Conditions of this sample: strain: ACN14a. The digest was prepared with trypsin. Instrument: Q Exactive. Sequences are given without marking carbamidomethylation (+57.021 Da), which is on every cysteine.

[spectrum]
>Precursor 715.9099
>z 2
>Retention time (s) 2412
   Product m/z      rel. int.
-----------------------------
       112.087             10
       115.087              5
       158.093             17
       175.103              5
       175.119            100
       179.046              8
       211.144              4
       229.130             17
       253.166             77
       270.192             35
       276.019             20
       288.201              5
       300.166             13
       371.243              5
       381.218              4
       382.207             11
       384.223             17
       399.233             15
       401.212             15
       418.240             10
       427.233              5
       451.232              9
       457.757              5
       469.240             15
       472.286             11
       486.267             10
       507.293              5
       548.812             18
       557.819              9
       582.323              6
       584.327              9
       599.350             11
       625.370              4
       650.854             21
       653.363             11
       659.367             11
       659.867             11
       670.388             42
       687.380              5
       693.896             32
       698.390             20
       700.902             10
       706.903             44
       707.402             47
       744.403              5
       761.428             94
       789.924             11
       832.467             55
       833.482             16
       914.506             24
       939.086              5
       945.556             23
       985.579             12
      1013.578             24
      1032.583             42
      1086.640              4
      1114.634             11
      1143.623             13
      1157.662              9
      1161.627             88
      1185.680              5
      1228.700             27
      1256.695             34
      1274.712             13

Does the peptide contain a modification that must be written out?
No modifications to list.

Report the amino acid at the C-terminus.
Arginine, i.e. R.

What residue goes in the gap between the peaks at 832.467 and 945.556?
A gap of 113.089 fits leucine or isoleucine (L/I), residue mass 113.084.

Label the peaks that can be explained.
175.119 y1+, 418.240 y4+, 761.428 y7+, 381.218 y7++, 832.467 y8+, 945.556 y9+, 1032.583 y10+, 1161.627 y11+, 659.367 y12++, 270.192 b2+, 399.233 b3+, 486.267 b4+, 599.350 b5+, 670.388 b6+, 384.223 b7++, 914.506 b8+, 457.757 b8++, 1013.578 b9+, 507.293 b9++, 1114.634 b10+, 557.819 b10++, 1256.695 b12+, 158.093 y1-NH3+, 229.130 y2-NH3+, 300.166 y3-NH3+, 401.212 y4-NH3+, 744.403 y7-NH3+, 1143.623 y11-H2O+, 650.854 y12-NH3++, 253.166 b2-NH3+, 382.207 b3-NH3+, 469.240 b4-NH3+, 582.323 b5-NH3+, 653.363 b6-NH3+, 548.812 b10-H2O++, 584.327 b11-H2O++, 371.243 a3+, 985.579 a9+, 1228.700 a12+, 706.903 p-H2O++, 707.402 p-NH3++, 112.087 imm R-NH3, 659.867 y12++ 13C

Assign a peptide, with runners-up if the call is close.
LRESLAPFVTAAR
Probability: 99%

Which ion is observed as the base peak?
The peak at m/z 175.119 belongs to y1+, i.e. the last residue (R), charge 1+.

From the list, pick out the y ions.
y1, y4, y7, y8, y9, y10, y11 and y12.